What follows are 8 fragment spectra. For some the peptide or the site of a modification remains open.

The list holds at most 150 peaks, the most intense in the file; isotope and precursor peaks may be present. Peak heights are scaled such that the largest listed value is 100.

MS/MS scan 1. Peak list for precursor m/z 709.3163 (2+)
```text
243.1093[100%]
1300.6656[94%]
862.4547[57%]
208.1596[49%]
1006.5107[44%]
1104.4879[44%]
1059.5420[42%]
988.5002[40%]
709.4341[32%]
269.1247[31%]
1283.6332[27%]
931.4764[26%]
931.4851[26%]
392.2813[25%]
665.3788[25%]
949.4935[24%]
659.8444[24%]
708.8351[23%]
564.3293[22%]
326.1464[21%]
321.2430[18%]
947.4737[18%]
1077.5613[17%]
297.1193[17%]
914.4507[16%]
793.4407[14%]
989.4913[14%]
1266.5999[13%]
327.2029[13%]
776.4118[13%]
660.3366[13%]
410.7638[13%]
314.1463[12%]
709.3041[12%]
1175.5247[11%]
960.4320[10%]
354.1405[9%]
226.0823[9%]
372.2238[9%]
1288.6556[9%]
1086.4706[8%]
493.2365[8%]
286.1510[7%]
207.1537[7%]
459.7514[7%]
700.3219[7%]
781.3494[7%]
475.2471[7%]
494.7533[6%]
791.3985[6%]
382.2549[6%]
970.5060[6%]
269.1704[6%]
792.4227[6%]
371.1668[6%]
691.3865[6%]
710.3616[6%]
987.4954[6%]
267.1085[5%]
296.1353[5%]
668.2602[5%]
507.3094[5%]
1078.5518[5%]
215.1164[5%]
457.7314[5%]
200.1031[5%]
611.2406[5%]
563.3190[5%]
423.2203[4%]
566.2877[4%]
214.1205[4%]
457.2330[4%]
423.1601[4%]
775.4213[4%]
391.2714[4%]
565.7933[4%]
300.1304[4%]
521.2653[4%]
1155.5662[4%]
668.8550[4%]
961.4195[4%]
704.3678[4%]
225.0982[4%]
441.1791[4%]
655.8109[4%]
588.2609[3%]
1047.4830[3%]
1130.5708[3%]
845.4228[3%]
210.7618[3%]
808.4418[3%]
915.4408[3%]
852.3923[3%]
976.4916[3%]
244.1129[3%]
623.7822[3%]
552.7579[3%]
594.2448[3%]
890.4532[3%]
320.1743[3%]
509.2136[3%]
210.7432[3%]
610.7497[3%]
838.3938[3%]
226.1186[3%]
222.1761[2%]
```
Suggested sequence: GNAAGSS[Phospho]QTGDALGK[Label:2H(4)] (high)
Modifications: phosphorylation on S7 and a SILAC label on K15 | Bond coverage: 12 of 14 | Stretches of unproven order: G1-N2, G14-K15
Fragment annotation: 243.1093 is b3 | 862.4547 is y9-H3PO4 | 208.1596 is y2 | 1006.5107 is y11-H3PO4 | 1104.4879 is y11 | 392.2813 is y4 | 665.3788 is y7 | 949.4935 is y10-H3PO4 | 564.3293 is y6 | 321.2430 is y3 | 1077.5613 is y12-H3PO4 | 297.1193 is b4-NH3 | 793.4407 is y8 | 776.4118 is y8-NH3 | 660.3366 is prec-H3PO4++ | 314.1463 is b4 | 1175.5247 is y12 | 960.4320 is y9 | 354.1405 is b5-NH3 | 226.0823 is b3-NH3 | 1086.4706 is y11-H2O | 286.1510 is a4 | 700.3219 is prec-H2O++ | 475.2471 is y10-H3PO4++ | 371.1668 is b5 | 296.1353 is b4-H2O | 507.3094 is y5 | 1078.5518 is y12-H3PO4 M+1 | 215.1164 is a3 | 200.1031 is int AAG | 775.4213 is y8-H2O | 961.4195 is y9 M+1 | 225.0982 is b3-H2O | 441.1791 is b6-NH3 | 588.2609 is y12++ | 244.1129 is b3 M+1 | 623.7822 is y13++

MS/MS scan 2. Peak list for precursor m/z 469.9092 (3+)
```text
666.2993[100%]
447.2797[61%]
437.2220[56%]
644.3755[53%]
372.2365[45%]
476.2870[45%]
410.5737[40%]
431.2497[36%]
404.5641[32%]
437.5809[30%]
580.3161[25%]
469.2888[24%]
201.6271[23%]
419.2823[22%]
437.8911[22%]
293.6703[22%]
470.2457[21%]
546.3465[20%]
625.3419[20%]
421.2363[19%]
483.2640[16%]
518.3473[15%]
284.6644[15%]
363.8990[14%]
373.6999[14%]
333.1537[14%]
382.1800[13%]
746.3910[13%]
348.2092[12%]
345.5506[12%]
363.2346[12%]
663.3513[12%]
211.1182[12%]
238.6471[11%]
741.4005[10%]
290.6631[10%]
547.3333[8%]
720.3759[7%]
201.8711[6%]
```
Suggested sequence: R[Label:13C(6)]ANVVTT[Phospho]PSTNR[Label:13C(6)] (low); or R[Label:13C(6)]ANVVT[Phospho]TPSTNR[Label:13C(6)] (very low)
The peaks do not settle the modification site.
Fragment annotation under the best match: 447.2797 is b4 | 580.3161 is y5 | 419.2823 is a4 | 546.3465 is b5 | 483.2640 is y4 | 518.3473 is a5 | 348.2092 is b3 | 663.3513 is y6-H3PO4 | 290.6631 is y5++

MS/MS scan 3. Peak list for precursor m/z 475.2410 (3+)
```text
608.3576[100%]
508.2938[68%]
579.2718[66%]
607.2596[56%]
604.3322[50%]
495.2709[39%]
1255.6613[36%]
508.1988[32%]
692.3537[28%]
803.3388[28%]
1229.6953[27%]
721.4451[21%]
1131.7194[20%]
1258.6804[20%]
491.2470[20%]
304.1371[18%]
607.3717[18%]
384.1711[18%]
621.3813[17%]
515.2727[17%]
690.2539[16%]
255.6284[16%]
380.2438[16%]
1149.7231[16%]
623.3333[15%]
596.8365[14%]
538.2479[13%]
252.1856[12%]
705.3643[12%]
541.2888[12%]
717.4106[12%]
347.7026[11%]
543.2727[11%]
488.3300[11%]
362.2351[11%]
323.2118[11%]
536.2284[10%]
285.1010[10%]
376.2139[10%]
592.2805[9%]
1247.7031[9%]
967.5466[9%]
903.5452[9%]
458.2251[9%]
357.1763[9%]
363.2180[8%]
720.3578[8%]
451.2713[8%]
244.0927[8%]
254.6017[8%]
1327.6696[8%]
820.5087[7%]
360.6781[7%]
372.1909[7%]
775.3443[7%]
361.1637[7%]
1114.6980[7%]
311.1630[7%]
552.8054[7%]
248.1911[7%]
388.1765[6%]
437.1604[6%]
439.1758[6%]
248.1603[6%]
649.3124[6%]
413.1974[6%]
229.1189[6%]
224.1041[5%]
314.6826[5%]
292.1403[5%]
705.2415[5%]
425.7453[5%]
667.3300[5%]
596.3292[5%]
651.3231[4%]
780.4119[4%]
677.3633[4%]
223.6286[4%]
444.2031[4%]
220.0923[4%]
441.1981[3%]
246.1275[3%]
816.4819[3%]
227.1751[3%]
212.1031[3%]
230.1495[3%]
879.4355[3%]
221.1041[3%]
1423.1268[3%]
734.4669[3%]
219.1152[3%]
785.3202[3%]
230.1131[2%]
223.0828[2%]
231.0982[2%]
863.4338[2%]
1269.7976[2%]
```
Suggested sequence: GSR[Label:13C(6)]S[Phospho]SELLGQAAR[Label:13C(6)] (low); or GSR[Label:13C(6)]SS[Phospho]ELLGQAAR[Label:13C(6)] (very low); or GS[Phospho]R[Label:13C(6)]SSELLGQAAR[Label:13C(6)] (very low)
The peaks do not settle the modification site.
Fragment annotation under the best match: 508.2938 is y5 | 803.3388 is b7 | 621.3813 is y6 | 690.2539 is b6 | 705.3643 is b7-H3PO4 | 323.2118 is y3 | 592.2805 is b6-H3PO4 | 451.2713 is y4 | 775.3443 is a7 | 734.4669 is y7 | 785.3202 is b7-H2O

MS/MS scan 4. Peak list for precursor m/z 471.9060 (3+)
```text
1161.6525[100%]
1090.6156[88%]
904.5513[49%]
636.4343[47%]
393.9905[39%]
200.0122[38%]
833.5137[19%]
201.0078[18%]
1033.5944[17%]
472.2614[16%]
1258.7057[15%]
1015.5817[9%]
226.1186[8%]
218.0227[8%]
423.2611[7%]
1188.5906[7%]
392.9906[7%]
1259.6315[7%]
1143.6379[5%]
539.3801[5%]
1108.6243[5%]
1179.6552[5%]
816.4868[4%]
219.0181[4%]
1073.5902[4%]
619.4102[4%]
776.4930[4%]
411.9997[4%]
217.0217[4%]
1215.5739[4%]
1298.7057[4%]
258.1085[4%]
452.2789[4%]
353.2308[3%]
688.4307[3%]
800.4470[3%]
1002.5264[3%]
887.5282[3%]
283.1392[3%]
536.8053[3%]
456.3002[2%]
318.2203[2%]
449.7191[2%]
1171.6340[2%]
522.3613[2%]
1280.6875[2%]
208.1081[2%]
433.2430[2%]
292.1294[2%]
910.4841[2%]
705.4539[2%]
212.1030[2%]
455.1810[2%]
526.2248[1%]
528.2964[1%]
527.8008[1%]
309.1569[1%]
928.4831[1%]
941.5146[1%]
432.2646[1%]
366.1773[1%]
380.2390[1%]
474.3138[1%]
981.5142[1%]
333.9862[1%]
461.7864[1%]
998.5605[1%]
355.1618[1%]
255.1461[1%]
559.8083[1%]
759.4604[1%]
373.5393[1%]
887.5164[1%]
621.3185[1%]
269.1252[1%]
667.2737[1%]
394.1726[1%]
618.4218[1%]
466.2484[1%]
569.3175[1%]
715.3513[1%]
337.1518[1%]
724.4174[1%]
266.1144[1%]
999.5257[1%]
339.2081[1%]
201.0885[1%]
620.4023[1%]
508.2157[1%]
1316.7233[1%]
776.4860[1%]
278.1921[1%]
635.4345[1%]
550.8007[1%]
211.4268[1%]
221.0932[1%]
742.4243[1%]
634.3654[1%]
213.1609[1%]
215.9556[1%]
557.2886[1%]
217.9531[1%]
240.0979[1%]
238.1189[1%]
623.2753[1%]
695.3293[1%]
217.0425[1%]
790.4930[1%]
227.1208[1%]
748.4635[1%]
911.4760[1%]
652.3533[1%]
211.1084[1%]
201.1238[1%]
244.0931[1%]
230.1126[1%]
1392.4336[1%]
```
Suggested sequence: GPAGEAGAS[Phospho]PPVR[Label:13C(6)]R[Label:13C(6)] (high)
Modifications: phosphorylation on S9, a heavy SILAC label on R13 and a heavy SILAC label on R14 | Bond coverage: 7 of 13 | Stretches of unproven order: G1-P2, G7-S9, P11-R14
Fragment annotation: 1161.6525 is y12-H3PO4 | 1090.6156 is y11-H3PO4 | 904.5513 is y9-H3PO4 | 636.4343 is y5 | 833.5137 is y8-H3PO4 | 1033.5944 is y10-H3PO4 | 1258.7057 is y13-H3PO4 | 226.1186 is b3 | 1188.5906 is y11 | 1259.6315 is y12 | 539.3801 is y4 | 619.4102 is y5-NH3 | 776.4930 is y7-H3PO4 | 258.1085 is int AGE | 353.2308 is y6-H3PO4++ | 1002.5264 is y9 | 283.1392 is b4 | 456.3002 is int PPVR[Label:13C(6)] | 208.1081 is b3-H2O | 705.4539 is y6-H3PO4 | 355.1618 is int PAGE | 255.1461 is a4 | 394.1726 is b5-H2O | 466.2484 is y8++ | 201.0885 is int EA | 557.2886 is y10-H2O++ | 240.0979 is int AGE-H2O | 227.1208 is b3 M+1

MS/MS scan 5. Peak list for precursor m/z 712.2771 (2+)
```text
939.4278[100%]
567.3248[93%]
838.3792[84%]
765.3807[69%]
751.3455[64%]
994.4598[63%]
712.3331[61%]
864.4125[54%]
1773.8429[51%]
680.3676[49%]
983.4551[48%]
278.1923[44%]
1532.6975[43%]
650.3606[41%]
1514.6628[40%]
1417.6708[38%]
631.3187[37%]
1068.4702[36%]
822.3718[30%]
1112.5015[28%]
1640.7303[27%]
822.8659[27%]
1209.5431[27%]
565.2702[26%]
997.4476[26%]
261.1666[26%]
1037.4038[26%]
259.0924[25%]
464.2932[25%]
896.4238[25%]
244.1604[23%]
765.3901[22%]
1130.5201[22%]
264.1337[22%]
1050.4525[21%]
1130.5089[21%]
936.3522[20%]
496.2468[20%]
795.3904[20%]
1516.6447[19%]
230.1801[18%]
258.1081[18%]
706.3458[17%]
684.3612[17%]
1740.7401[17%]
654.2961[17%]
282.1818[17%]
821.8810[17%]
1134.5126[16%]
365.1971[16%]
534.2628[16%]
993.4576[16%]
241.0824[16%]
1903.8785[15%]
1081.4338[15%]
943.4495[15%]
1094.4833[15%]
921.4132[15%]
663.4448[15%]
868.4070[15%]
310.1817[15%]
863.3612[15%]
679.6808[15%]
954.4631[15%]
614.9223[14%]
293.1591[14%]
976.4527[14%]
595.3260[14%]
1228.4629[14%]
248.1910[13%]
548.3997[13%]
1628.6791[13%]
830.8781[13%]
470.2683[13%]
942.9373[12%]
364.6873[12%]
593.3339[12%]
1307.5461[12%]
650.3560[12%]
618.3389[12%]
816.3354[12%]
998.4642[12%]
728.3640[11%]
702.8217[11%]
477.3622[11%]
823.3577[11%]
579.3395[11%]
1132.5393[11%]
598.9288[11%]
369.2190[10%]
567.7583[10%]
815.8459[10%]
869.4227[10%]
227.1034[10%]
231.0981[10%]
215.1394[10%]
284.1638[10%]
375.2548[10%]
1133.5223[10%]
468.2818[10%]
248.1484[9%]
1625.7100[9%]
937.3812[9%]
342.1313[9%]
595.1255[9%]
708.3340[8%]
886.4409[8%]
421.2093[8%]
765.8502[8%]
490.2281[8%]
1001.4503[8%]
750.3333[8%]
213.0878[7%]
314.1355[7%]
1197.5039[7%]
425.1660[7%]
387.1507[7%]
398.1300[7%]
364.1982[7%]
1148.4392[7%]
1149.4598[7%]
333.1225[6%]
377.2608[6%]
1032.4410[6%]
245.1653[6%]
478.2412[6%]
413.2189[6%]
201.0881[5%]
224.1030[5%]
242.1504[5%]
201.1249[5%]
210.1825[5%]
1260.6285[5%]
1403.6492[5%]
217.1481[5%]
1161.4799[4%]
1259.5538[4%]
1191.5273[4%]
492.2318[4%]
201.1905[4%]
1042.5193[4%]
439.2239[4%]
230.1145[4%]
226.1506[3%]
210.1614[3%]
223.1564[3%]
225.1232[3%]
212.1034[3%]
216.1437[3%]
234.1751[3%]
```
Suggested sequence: GAEETSWS[Phospho]GEER[Label:13C(6)] (fairly high)
Modifications: phosphorylation on S8 and a heavy SILAC label on R12 | Bond coverage: 7 of 11 | Stretches of unproven order: G1-E3, W7-S8, E11-R12
Fragment annotation: 939.4278 is y8-H3PO4 | 838.3792 is y7-H3PO4 | 751.3455 is y6-H3PO4 | 1068.4702 is y9-H3PO4 | 565.2702 is y5-H3PO4 | 1037.4038 is y8 | 936.3522 is y7 | 496.2468 is y4 | 258.1081 is b3 | 310.1817 is y2 | 293.1591 is y2-NH3 | 421.2093 is y3-H2O | 1197.5039 is y10-H3PO4 | 425.1660 is y6++ | 387.1507 is b4 | 1148.4392 is y9-H2O | 1149.4598 is y9-H2O M+1 | 478.2412 is y4-H2O | 439.2239 is y3 | 230.1145 is a3

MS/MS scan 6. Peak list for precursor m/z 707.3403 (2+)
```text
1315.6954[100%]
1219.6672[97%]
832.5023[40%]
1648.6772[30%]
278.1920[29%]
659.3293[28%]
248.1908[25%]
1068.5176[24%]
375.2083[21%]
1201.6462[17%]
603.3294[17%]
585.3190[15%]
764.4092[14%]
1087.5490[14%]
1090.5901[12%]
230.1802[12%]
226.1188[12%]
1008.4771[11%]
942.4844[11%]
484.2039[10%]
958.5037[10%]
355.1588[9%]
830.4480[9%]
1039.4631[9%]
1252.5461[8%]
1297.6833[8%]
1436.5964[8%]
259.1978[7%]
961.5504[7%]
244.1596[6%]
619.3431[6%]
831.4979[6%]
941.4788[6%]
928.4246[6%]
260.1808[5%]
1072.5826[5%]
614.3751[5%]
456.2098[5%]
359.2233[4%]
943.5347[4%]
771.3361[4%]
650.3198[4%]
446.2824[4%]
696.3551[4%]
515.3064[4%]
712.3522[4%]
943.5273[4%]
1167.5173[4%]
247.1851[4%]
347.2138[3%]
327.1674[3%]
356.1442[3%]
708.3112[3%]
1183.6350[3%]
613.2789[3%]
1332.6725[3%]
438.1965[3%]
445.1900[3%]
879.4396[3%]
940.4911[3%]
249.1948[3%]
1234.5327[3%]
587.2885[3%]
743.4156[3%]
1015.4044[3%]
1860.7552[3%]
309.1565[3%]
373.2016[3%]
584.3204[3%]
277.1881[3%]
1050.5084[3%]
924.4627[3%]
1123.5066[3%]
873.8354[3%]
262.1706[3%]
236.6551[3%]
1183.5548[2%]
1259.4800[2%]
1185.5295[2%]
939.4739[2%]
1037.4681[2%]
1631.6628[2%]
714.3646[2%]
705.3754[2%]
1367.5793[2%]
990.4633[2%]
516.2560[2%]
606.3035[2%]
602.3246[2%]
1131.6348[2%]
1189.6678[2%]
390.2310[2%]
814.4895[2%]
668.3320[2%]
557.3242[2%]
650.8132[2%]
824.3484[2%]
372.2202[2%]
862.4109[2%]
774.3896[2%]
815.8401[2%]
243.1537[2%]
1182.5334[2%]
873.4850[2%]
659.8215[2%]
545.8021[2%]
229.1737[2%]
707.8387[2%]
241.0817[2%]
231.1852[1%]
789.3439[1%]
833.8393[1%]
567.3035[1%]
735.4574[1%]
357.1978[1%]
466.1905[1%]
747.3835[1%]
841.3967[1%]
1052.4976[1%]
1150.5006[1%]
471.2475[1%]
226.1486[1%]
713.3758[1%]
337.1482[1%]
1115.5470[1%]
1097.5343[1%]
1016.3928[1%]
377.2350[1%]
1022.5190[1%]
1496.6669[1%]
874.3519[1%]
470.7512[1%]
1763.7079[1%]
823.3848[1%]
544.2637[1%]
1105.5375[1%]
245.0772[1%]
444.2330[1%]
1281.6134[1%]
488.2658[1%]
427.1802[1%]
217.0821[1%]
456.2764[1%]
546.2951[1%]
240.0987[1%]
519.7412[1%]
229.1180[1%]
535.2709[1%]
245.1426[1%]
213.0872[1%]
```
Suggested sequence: GS[Phospho]VEEPK[Label:2H(4)]PEEPK[Label:2H(4)] (high)
Modifications: phosphorylation on S2, a SILAC label on K7 and a SILAC label on K12 | Bond coverage: 8 of 11 | Stretches of unproven order: G1-S2, P8-E9, P11-K12
Fragment annotation: 832.5023 is y7 | 248.1908 is y2 | 1068.5176 is b10-H3PO4 | 603.3294 is y5 | 585.3190 is y5-H2O | 1090.5901 is y9 | 230.1802 is y2-H2O | 226.1188 is b3-H3PO4 | 484.2039 is b5-H3PO4 | 355.1588 is b4-H3PO4 | 961.5504 is y8 | 1072.5826 is y9-H2O | 359.2233 is y3-H2O | 943.5347 is y8-H2O | 356.1442 is int EEP | 249.1948 is y2 M+1 | 939.4739 is b9-H3PO4 | 1037.4681 is b9 | 1189.6678 is y10 | 814.4895 is y7-H2O | 545.8021 is y9++ | 231.1852 is y2-H2O M+1 | 735.4574 is y6 | 357.1978 is b7-H3PO4++ | 713.3758 is b7-H3PO4 | 377.2350 is y3 | 488.2658 is y4-H2O | 456.2764 is int EPK[Label:2H(4)]P | 546.2951 is y9++ M+1

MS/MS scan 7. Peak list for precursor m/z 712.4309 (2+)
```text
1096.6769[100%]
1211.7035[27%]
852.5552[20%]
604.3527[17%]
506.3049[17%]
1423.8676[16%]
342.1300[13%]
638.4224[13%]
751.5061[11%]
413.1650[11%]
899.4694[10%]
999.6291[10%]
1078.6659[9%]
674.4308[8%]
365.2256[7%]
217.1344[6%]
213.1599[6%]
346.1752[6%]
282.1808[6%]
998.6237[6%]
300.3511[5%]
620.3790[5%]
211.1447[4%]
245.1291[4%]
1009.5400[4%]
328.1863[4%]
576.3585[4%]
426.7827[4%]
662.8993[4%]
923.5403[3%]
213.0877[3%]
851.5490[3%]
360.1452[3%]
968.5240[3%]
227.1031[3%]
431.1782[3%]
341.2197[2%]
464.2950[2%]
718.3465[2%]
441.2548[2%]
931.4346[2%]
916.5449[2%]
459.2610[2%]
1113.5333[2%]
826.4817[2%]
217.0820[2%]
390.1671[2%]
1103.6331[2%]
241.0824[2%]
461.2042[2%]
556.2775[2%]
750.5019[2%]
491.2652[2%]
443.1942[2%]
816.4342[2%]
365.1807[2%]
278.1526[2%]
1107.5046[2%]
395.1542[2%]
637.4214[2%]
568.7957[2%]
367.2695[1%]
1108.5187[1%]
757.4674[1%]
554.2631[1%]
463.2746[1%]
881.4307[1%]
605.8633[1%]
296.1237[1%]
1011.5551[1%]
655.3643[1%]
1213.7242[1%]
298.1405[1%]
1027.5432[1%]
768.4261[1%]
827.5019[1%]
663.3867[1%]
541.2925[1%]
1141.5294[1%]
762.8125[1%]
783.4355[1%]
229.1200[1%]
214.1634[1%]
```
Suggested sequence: VLDPFTIK[Label:2H(4)]PLDR[Label:13C(6)] (high)
Modifications: a SILAC label on K8 and a heavy SILAC label on R12 | Bond coverage: 8 of 11 | Stretches of unproven order: P9-R12
Fragment annotation: 1096.6769 is y9 | 1211.7035 is y10 | 852.5552 is y7 | 506.3049 is y4 | 1423.8676 is prec | 638.4224 is y5 | 751.5061 is y6 | 999.6291 is y8 | 1078.6659 is y9-H2O | 217.1344 is int PF-CO | 213.1599 is b2 | 346.1752 is int PFT | 211.1447 is int PL | 245.1291 is int PF | 328.1863 is b3 | 426.7827 is y7++ | 662.8993 is y11++ | 213.0877 is int DP | 459.2610 is int PFTI | 461.2042 is int DPFT | 278.1526 is y2-H2O | 768.4261 is b7-H2O | 229.1200 is int LD | 214.1634 is b2 M+1

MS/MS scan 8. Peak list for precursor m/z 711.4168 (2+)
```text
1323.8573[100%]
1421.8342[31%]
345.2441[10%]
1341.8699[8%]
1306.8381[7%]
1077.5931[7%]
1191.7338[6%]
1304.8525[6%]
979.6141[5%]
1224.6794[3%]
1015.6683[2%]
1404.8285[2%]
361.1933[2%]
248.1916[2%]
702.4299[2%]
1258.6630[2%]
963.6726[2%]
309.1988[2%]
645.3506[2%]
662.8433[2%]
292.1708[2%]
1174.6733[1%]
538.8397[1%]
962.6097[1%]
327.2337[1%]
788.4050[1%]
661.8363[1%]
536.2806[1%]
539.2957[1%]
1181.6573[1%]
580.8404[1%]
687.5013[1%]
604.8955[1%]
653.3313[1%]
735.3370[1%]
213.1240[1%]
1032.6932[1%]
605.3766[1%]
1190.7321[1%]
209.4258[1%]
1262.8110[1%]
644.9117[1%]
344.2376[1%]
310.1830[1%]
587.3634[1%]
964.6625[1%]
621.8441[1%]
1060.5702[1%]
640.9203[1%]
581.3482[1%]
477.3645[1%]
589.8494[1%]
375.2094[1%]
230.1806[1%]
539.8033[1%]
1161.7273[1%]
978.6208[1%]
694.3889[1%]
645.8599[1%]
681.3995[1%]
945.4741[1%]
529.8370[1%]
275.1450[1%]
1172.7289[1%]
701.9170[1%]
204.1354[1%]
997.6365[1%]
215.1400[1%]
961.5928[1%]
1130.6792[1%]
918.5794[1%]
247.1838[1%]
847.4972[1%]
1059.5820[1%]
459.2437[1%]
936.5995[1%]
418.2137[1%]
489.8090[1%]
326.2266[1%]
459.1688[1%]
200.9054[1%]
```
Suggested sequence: R[Label:13C(6)]ES[Phospho]GGR[Label:13C(6)]PIK[Label:2H(4)]PPK[Label:2H(4)] (fairly high)
Modifications: a heavy SILAC label on R1, phosphorylation on S3, a heavy SILAC label on R6, a SILAC label on K9 and a SILAC label on K12 | Bond coverage: 6 of 11 | Stretches of unproven order: R1-E2, G4-R6, P7-I8, P11-K12
Fragment annotation: 1421.8342 is prec | 345.2441 is y3 | 1077.5931 is b9 | 979.6141 is b9-H3PO4 | 361.1933 is b3-H3PO4 | 248.1916 is y2 | 963.6726 is y9 | 292.1708 is b2 | 538.8397 is b10-H3PO4++ | 327.2337 is y3-H2O | 539.2957 is b9++ | 687.5013 is y6 | 735.3370 is b6 | 1032.6932 is y10-H3PO4 | 587.3634 is b11-H3PO4++ | 964.6625 is y9 M+1 | 621.8441 is y11-NH3++ | 1060.5702 is b9-NH3 | 477.3645 is y4 | 230.1806 is y2-H2O | 539.8033 is b9++ M+1 | 1161.7273 is y11-H3PO4 | 945.4741 is b8 | 275.1450 is b2-NH3 | 1130.6792 is y10 | 847.4972 is b8-H3PO4 | 1059.5820 is b9-H2O | 418.2137 is b4-H3PO4 | 459.1688 is b3

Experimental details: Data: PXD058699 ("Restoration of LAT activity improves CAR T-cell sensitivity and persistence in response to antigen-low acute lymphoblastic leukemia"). Derived from Homo sapiens. Proteins were proteolysed with trypsin. The spectra were recorded on Q Exactive HF-X. The peak lists were processed by MaxQuant, which moves fragments of known charge to their 1+ m/z.